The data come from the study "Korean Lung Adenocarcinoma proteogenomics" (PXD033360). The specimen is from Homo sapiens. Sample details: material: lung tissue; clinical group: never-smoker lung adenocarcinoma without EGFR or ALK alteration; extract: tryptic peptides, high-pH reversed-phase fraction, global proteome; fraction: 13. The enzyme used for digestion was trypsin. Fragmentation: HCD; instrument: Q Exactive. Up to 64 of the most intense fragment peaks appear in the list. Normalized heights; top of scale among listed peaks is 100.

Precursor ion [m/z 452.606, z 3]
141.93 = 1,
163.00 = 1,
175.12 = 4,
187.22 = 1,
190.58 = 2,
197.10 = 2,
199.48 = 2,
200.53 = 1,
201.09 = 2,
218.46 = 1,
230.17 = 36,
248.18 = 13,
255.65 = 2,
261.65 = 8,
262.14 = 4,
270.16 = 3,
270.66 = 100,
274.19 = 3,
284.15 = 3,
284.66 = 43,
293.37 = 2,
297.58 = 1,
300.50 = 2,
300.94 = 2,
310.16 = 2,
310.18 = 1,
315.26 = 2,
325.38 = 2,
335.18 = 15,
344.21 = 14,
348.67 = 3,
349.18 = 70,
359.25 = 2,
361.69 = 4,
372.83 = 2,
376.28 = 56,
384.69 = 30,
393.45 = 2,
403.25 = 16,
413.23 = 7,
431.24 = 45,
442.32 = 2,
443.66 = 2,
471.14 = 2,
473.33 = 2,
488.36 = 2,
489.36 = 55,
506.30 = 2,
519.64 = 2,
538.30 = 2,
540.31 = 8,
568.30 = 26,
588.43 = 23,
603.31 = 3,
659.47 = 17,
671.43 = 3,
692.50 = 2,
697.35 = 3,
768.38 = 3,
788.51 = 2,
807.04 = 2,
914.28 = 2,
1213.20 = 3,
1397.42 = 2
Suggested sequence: [+229.1629]-NSHEAVLK[+229.1629] (prob. 99%)
Molecular formula: C54[13C]8H104N14[15N]2O17; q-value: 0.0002; Species: Homo sapiens; Neutral mass: 1354.796 Da; Residues the ladder does not order: none
Annotated peaks: 201.09 internal-EA, 230.17 tag ion, 284.66 b3^2, 344.21 b1, 349.18 b4^2, 359.25 y1-NH3, 376.28 y1, 384.69 b5^2, 403.25 a2, 413.23 b2-H2O, 431.24 b2, 489.36 y2, 540.31 a3, 568.30 b3, 588.43 y3, 659.47 y4, 697.35 b4, 768.38 b5, 788.51 y5